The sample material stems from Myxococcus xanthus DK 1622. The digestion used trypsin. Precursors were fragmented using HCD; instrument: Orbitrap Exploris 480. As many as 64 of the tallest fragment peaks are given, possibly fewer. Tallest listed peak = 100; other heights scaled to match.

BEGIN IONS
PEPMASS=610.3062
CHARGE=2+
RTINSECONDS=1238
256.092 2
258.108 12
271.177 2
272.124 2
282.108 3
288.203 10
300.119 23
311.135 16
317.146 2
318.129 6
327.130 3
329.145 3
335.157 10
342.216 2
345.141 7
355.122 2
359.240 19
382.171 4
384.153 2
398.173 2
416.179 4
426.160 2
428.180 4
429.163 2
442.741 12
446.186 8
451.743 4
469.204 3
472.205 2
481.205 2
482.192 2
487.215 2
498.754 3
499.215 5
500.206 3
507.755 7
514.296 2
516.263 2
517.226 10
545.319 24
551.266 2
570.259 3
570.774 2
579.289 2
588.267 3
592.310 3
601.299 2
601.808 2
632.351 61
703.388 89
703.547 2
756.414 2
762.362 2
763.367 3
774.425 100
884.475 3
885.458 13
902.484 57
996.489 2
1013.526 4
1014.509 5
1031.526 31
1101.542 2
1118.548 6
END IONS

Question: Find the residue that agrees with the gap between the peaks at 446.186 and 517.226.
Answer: The match is alanine (A): gap 71.040, residue mass 71.037.

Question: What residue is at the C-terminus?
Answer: R, arginine.

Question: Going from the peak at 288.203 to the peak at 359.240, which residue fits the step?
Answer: The gap equals 71.037 and corresponds to alanine (A), which has a residue mass of 71.037.

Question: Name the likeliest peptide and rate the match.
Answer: {"TSEQAASWALR": 0.99}

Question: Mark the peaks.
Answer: y2 +LR 288.20, y3 +A 359.24, y4 +W 545.32, y5 +S 632.35, y6 +A 703.39, y7 +A 774.43, y8 +Q 902.48, y8(2+) 451.74, y9 +E 1031.53, y9(2+) 516.26, y10 +S 1118.55, b3 +TSE 318.13, b4 +Q 446.19, b5 +A 517.23, b6 +A 588.27, y2-17 271.18, y3-17 342.22, y7-18 756.41, y8-18 884.48, y8-17 885.46, y8-18(2+) 442.74, y9-17 1014.51, y9-17(2+) 507.76, y10-17 1101.54, y10-17(2+) 551.27, b3-18 300.12, b4-18 428.18, b4-17 429.16, b5-18 499.22, precursor-18(2+) 601.30, int EQ 258.11, int EQA-18 311.14, int SEQ-18 327.13, int EQA 329.15, int SEQ 345.14, int SEQA 416.18

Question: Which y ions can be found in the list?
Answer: y2, y3, y4, y5, y6, y7, y8, y9 and y10.

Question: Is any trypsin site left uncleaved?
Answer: No missed sites.

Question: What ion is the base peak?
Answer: m/z 774.425 = y7; the last 7 residues (AASWALR), charge 1+.

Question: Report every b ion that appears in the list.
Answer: b3, b4, b5 and b6.